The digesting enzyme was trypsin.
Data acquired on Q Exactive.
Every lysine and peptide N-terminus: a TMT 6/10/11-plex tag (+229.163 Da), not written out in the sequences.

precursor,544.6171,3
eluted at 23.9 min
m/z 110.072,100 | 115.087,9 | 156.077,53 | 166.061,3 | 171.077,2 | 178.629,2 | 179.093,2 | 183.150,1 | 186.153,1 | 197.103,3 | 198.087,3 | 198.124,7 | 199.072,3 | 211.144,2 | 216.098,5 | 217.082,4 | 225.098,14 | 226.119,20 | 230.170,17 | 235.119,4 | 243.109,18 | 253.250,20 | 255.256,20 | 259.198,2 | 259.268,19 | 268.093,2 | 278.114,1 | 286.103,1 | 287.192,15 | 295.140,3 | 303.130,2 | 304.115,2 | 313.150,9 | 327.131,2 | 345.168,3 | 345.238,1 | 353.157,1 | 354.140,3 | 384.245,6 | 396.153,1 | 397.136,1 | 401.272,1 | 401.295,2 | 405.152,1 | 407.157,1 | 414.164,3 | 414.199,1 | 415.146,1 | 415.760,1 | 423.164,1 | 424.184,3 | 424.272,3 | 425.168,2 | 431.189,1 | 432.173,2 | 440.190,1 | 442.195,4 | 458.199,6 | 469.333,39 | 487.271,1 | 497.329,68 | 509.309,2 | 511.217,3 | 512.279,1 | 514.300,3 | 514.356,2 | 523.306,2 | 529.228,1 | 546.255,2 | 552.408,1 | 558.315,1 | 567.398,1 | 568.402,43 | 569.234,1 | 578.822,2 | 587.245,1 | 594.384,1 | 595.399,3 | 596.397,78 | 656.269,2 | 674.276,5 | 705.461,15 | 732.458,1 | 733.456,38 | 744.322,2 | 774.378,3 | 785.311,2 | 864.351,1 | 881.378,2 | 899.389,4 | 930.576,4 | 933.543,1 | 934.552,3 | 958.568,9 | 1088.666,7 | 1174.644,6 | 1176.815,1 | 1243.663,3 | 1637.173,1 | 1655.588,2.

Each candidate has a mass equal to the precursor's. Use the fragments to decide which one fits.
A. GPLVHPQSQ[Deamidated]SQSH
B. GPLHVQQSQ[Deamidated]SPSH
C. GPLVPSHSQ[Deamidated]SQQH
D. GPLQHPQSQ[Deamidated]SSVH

Answer: A, GPLVHPQSQ[Deamidated]SQSH. Matches among the b and y ions: 15 for A, 7 for B, 5 for C and 4 for D.

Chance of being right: 0.99
Identified fragments: {"110.07": "imm(H)", "156.08": "y1", "183.15": "int PL-CO", "198.09": "int QS-H2O", "198.12": "int PQ-CO", "199.07": "int SQ[Deamidated]-H2O", "211.14": "int PL", "216.10": "int QS", "217.08": "int SQ[Deamidated]", "225.10": "y2-H2O", "226.12": "int PQ", "230.17": "tag ion", "235.12": "int HP", "243.11": "y2", "259.20": "a1", "286.10": "int SQ[Deamidated]S-H2O", "287.19": "b1", "295.14": "int PQS-H2O", "303.13": "int SQS", "304.12": "int SQ[Deamidated]S", "313.15": "int PQS", "353.16": "y3-H2O", "354.14": "y3-NH3", "384.25": "b2", "415.76": "b6(2+)", "432.17": "int QSQ[Deamidated]S", "440.19": "y4-H2O", "442.20": "int PQSQ[Deamidated]", "458.20": "y4", "469.33": "a3", "497.33": "b3", "514.30": "b8-H2O(2+)", "523.31": "b8(2+)", "529.23": "int PQSQ[Deamidated]S", "568.40": "a4", "569.23": "y5-H2O", "578.82": "b9-H2O(2+)", "587.25": "y5", "596.40": "b4", "656.27": "y6-H2O", "674.28": "y6", "705.46": "a5", "733.46": "b5", "785.31": "y7-NH3", "881.38": "y8-H2O", "899.39": "y8", "930.58": "a7", "958.57": "b7", "1174.64": "b9", "1243.66": "b10-H2O"}